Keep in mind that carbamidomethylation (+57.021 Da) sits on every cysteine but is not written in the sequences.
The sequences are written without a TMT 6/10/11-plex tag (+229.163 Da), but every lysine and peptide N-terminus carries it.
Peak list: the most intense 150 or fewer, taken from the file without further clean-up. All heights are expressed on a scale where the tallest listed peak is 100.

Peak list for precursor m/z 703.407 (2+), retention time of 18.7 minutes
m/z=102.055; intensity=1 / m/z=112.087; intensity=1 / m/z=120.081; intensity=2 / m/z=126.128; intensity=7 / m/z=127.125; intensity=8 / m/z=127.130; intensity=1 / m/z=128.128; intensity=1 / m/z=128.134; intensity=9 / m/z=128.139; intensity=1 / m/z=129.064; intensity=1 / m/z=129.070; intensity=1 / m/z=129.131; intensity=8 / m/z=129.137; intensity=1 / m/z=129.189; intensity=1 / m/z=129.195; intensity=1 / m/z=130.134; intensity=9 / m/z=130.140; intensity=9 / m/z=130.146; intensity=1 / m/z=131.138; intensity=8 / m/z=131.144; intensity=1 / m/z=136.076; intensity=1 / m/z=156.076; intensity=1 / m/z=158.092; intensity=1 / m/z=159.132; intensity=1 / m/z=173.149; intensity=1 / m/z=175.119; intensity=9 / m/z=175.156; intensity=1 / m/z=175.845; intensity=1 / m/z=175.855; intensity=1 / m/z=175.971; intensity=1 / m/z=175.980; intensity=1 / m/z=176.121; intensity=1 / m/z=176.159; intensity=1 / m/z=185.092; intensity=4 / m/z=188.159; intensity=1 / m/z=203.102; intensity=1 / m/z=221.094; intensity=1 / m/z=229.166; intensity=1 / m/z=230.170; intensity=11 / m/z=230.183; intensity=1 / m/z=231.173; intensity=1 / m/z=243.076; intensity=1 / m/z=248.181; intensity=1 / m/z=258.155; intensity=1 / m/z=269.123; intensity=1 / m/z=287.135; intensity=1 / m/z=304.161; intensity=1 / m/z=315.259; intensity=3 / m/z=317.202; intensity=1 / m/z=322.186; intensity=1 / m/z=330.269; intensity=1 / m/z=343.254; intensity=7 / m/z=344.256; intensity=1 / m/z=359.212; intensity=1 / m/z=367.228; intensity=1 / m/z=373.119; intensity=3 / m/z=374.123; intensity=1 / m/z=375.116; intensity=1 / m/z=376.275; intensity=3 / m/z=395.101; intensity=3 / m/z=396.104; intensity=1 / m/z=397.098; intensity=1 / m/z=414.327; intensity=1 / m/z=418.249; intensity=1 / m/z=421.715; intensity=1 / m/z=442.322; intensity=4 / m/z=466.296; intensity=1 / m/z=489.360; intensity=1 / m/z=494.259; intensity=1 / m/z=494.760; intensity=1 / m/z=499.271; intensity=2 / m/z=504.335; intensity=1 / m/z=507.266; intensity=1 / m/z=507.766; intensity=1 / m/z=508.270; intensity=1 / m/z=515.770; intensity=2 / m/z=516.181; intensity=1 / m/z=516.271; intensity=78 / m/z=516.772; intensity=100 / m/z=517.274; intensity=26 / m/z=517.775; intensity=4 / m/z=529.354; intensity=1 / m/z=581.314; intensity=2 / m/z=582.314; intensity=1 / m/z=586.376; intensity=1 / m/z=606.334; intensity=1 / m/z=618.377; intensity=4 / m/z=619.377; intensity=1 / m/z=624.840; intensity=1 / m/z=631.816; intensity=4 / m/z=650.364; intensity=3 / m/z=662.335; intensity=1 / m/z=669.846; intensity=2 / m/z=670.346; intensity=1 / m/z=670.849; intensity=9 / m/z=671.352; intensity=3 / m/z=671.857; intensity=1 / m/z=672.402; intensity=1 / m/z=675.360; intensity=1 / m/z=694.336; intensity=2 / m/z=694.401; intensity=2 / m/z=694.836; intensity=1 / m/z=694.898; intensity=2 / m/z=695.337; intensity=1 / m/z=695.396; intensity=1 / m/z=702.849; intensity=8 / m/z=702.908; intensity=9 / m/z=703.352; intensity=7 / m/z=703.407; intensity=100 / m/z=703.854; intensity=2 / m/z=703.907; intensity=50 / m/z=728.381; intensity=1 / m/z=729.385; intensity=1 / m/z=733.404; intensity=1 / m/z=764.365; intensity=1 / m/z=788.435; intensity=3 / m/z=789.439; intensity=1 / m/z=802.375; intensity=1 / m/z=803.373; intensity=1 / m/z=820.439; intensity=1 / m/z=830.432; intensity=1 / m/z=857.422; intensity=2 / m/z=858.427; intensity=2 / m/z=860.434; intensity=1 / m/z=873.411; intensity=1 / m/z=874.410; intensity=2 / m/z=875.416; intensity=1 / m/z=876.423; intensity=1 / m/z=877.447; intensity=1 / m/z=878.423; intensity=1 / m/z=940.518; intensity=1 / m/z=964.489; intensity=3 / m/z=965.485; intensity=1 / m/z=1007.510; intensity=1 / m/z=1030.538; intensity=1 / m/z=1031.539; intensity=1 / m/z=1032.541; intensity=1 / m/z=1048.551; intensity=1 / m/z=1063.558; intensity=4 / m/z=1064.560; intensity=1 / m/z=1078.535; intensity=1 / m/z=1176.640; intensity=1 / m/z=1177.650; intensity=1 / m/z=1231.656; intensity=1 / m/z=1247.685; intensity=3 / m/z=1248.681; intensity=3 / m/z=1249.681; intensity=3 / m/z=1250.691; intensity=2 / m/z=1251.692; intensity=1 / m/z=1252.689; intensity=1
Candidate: IVSGSDNQK, 90%
PTMs: only the fixed ones; Theoretical neutral mass: 1404.7978 Da; Backbone bonds with an ion: 8 of 8; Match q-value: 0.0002; Source protein: ATP-dependent protease ATPase subunit HslU (hslU, A0A6P1ZLK7); Position in protein: 296-304; Taxon: Oceanidesulfovibrio marinus; Order not shown by the fragments: none
Identified fragments: [(703.407, "precursor++"), (703.907, "precursor++ iso1"), (230.170, "intact tag"), (130.134, "reporter ion"), (130.140, "reporter ion"), (128.134, "reporter ion"), (131.138, "reporter ion"), (127.125, "reporter ion"), (129.131, "reporter ion"), (126.128, "reporter ion"), (343.254, "b1+"), (1063.558, "y8+"), (618.377, "y3+"), (442.322, "b2+"), (964.489, "y7+"), (788.435, "b6+"), (376.275, "y1+"), (315.259, "a1+"), (694.898, "precursor-NH3++"), (694.401, "precursor-H2O++"), (1064.560, "y8+ iso1"), (529.354, "b3+"), (695.396, "precursor-NH3++ iso1"), (129.137, "reporter ion"), (127.130, "reporter ion"), (860.434, "y6-NH3+"), (1032.541, "b8+ iso2"), (619.377, "y3+ iso1"), (344.256, "b1+ iso1"), (789.439, "b6+ iso1"), (965.485, "y7+ iso1"), (1030.538, "b8+"), (1031.539, "b8+ iso1"), (231.173, "intact tag iso1"), (128.128, "reporter ion"), (131.144, "reporter ion"), (504.335, "y2+"), (130.146, "reporter ion"), (733.404, "y4+"), (586.376, "b4+"), (414.327, "a2+"), (820.439, "y5+"), (128.139, "reporter ion")]

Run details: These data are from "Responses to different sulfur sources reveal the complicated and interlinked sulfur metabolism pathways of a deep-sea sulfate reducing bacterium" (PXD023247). Derived from Oceanidesulfovibrio marinus. Sample details: run type: fraction series; strain: CS1; material: cells. Enzyme: trypsin. These are HCD spectra acquired on Q Exactive Plus.